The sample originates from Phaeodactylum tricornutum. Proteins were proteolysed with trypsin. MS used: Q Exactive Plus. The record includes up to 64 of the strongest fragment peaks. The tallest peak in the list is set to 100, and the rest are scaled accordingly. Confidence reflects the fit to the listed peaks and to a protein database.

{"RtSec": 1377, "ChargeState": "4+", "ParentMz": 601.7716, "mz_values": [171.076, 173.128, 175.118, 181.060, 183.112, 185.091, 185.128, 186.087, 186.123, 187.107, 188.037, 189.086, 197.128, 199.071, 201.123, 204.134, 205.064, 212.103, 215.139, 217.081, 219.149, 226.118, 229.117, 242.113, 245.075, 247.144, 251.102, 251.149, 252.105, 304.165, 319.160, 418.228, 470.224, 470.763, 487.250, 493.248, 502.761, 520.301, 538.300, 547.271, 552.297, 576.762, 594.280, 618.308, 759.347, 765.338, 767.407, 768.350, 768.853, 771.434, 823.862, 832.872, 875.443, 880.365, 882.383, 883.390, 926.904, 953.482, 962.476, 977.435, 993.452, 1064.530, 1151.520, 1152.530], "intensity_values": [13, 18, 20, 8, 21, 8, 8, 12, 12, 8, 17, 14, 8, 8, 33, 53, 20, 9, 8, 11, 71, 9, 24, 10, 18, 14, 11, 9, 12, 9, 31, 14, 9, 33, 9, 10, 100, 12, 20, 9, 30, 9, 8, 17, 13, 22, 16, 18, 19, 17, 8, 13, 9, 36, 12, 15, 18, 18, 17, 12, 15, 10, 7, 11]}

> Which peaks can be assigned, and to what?
204.134 -> y2; 319.160 -> y3; 418.228 -> y4; 547.271 -> y5; 618.308 -> y6; 962.476 -> y9; 768.350 -> y14^2; 832.872 -> y15^2; 883.390 -> y16^2; 926.904 -> y17^2; 977.435 -> y18^2; 247.144 -> b2; 304.165 -> b3; 186.123 -> y2-18; 187.107 -> y2-17; 759.347 -> y14-18^2; 823.862 -> y15-18^2; 219.149 -> a2; 768.853 -> y14^2+i

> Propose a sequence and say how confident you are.
#1 VFGM(ox)TSTEGYDHTESKAEVDGK - 98%

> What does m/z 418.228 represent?
That's y4 at m/z 418.228, in other words the last 4 residues (VDGK), charge 1+.

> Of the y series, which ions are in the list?
y2, y3, y4, y5, y6, y9, y14, y15, y16, y17 and y18.